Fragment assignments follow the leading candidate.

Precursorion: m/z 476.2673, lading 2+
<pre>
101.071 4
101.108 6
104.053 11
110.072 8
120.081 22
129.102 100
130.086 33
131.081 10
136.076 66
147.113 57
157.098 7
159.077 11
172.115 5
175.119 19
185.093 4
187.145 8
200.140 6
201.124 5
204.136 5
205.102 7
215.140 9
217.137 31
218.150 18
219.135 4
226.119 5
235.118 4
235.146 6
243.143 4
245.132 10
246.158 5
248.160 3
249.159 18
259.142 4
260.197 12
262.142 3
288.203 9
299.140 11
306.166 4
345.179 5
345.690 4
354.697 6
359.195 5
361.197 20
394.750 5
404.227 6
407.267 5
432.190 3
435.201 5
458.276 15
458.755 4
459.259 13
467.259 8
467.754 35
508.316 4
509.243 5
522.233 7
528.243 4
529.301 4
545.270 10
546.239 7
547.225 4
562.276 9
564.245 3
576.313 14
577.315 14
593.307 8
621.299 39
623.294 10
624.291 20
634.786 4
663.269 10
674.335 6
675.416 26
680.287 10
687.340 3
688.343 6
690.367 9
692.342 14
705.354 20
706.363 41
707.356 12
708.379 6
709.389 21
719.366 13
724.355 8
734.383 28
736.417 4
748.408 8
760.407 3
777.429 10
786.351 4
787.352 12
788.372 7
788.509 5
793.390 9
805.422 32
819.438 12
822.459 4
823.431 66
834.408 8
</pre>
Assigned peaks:
147.11  y1 +K
260.20  y2 +L
407.27  y3 +F
508.32  y4 +T
709.39  y6 +SN
823.43  y7 +N
243.14  b2 +KN
545.27  b5 +SNT
692.34  b6 +F
805.42  b7 +L
129.10  y1-H2O
130.09  y1-NH3
226.12  b2-NH3
528.24  b5-NH3
674.34  b6-H2O
101.11  a1
777.43  a7
467.26  precursor-H2O(2+)
467.75  precursor-NH3(2+)
120.08  Imm-F
Interpretation: KNSNTFLK, probability 99%
Elemental formula: C42H70N12O13 | Precursor mass error: +1.6 ppm | Protein's organism: Cellulophaga lytica | Measured neutral mass: 950.520 Da

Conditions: The study covers Cellulophaga lytica and Pseudosulfitobacter pseudonitzschiae. Conditions of this sample: material: cells from agar colonies; medium: RMAR agar (1.2% agar). Digestion protease: trypsin. How were the spectra acquired? On Orbitrap Exploris 480, using HCD.